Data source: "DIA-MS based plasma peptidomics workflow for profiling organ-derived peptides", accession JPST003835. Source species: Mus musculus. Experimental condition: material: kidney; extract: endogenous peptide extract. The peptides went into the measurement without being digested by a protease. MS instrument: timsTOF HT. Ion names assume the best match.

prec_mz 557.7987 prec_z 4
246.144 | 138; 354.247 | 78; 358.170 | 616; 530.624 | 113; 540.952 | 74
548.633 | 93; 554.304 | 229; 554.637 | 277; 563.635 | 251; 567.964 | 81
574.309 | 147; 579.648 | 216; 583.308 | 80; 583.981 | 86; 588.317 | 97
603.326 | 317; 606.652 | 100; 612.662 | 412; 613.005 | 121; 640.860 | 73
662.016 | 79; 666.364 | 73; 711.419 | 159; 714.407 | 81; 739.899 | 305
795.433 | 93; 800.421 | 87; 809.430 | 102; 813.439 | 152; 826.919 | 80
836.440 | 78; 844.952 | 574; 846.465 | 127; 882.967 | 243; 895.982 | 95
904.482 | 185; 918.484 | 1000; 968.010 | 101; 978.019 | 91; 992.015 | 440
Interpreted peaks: 246.144 is y2, 358.170 is b4, 583.308 is b6, 711.419 is b7, 640.860 is b12 2+, 809.430 is b15 2+, 844.952 is b16 2+, 563.635 is b16 3+, 918.484 is b17 2+, 612.662 is b17 3+, 992.015 is b18 2+, 800.421 is b15-H2O 2+, 836.440 is b16-NH3 2+
Suggested sequence: GKGDPKKPRGKMSSYAFFVQ (prob. 0.90)
PTMs: none | Elemental formula: C101H158N28O27S | Theoretical neutral mass: 2227.1572 Da | Mass error: +3.8 ppm | Backbone bonds with an ion: 8 of 19 | Protein match: High mobility group protein B1 (Hmgb1, P63158) | Position in protein: 2-21 | Measured neutral mass: 2227.166 Da | Order not fixed by the main ion series: G1-D4, P5-K6, P8-M12, S13-Y15, V19-Q20